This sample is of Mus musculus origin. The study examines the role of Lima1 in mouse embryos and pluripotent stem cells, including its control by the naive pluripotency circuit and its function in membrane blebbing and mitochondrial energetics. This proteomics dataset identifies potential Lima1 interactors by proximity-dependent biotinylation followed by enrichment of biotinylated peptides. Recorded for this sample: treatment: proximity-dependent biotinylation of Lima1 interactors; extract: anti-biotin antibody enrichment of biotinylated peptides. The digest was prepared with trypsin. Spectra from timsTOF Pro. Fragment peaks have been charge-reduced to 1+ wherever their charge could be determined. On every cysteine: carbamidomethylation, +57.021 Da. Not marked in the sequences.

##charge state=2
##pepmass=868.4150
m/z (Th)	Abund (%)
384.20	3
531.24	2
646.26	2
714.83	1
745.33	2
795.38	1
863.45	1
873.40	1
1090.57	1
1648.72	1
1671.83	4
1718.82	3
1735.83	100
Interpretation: FHVM(ox)DVQGSTEASAIK
Confidence: 90%
Mods: oxidation on M4
Calculated monoisotopic mass: 1734.8247 Da
Precursor mass error: -5.3 ppm
Intensity explained: 92%
Taxon: Mus musculus
Residues whose order the peaks leave open: F1-V3, G8-I15
Peak identities: y9 (863.45); y11 (1090.57); b3 (384.20); b4 (531.24); b5 (646.26); b6 (745.33); b7 (873.40); b15(2+) (795.38); p (1735.83)